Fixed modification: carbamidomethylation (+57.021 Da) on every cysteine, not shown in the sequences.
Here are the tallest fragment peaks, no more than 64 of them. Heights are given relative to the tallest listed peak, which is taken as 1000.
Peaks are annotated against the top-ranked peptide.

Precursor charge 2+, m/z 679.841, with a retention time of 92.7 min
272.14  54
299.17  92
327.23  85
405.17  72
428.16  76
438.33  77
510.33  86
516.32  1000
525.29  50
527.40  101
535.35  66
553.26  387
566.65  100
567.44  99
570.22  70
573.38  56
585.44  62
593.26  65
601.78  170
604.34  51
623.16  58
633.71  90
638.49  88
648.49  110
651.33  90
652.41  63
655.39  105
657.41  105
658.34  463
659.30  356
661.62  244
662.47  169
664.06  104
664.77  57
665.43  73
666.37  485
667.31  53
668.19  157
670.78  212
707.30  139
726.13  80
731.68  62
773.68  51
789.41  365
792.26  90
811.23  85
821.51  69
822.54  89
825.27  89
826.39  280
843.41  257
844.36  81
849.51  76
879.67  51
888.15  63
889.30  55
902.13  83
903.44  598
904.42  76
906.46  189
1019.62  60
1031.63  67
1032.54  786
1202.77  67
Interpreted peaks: y2+ = 272.14, a4+ = 299.17, b4+ = 327.23, b5-H2O+ = 438.33, y4+ = 516.32, b6-NH3+ = 553.26, b6+ = 570.22, y9++ = 573.38, y10++ = 601.78, y11++ = 651.33, a7+ = 655.39, y5-H2O+ = 658.34, b7-H2O+ = 665.43, b7-NH3+ = 666.37, b7-NH3+ isotope = 667.31, parent-H2O++ = 670.78, y6+ = 789.41, b8-NH3+ = 826.39, b8+ = 843.41, b8+ isotope = 844.36, y7+ = 903.44, y7+ isotope = 904.42, y8+ = 1032.54
Peptide: GVGIENICPFSR(+10.01)
Probability correct: 99%
Competing matches: none close
Modifications: a heavy SILAC label on R12 | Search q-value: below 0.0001 | Order taken from the database: I7-C8, P9-F10, S11-R12

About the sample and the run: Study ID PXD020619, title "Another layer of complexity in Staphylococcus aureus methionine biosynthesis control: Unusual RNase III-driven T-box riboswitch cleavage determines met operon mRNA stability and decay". The sample under study is from Staphylococcus aureus subsp. aureus str. Newman. Peptides were produced with trypsin as the protease. Fragmentation = CID. Low-resolution MS/MS; allow 0.5 m/z on fragment masses.